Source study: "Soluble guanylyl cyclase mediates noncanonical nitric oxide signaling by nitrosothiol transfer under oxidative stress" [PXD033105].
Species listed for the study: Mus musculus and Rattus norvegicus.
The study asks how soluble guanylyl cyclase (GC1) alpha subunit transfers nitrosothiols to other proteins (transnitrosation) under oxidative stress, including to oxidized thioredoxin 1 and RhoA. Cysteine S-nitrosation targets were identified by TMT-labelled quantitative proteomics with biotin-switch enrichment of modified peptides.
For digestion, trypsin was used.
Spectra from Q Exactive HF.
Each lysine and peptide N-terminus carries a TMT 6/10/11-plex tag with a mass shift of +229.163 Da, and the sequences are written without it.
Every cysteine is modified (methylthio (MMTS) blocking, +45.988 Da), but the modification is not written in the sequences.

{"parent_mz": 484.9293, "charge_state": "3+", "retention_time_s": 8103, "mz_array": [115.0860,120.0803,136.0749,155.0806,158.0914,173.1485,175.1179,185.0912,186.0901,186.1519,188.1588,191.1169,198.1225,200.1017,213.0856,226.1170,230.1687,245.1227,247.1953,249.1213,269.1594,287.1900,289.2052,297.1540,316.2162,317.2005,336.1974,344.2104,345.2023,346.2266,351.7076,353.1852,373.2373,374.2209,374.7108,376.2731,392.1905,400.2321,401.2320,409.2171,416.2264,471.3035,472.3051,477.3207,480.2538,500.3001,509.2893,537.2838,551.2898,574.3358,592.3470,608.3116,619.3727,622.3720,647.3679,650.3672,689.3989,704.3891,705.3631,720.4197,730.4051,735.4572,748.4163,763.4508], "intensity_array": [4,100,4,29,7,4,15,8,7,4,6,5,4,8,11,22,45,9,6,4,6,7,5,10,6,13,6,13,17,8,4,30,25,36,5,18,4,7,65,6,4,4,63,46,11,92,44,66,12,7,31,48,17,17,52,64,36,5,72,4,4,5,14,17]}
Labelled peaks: 120.0803 -> imm F; 155.0806 -> internal PG; 158.0914 -> y1-NH3; 175.1179 -> y1; 200.1017 -> internal GAA; 226.1170 -> internal PGA; 230.1687 -> tag ion; 245.1227 -> y2-NH3; 249.1213 -> internal FT; 287.1900 -> b1; 297.1540 -> internal PGAA; 316.2162 -> a2; 344.2104 -> b2; 353.1852 -> y7^2; 373.2373 -> a3; 392.1905 -> y3-NH3; 401.2320 -> b3; 409.2171 -> y3; 472.3051 -> a4; 480.2538 -> y4; 500.3001 -> b4; 551.2898 -> y5; 608.3116 -> y6; 619.3727 -> a5; 647.3679 -> b5; 705.3631 -> y7; 720.4197 -> a6; 730.4051 -> b6-H2O; 748.4163 -> b6
Candidate: GGGVFTPGAAFSR
Match confidence: 99%
Other possibilities: none close
Mods: only the fixed ones | Elemental formula: C63[13C]4H102N17[15N]O18 | Error: -4.4 ppm | Bond coverage: 11 of 12 | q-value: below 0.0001 | Residues the ladder does not order: F11-S12
Probable co-eluting peptide: SGYLLPDTK (3+, m/z 484.62): 374.2209 -> b2; 376.2731 -> y1; 477.3207 -> y2; 537.2838 -> b3; 592.3470 -> y3; 650.3672 -> b4; 689.3989 -> y4; 763.4508 -> b5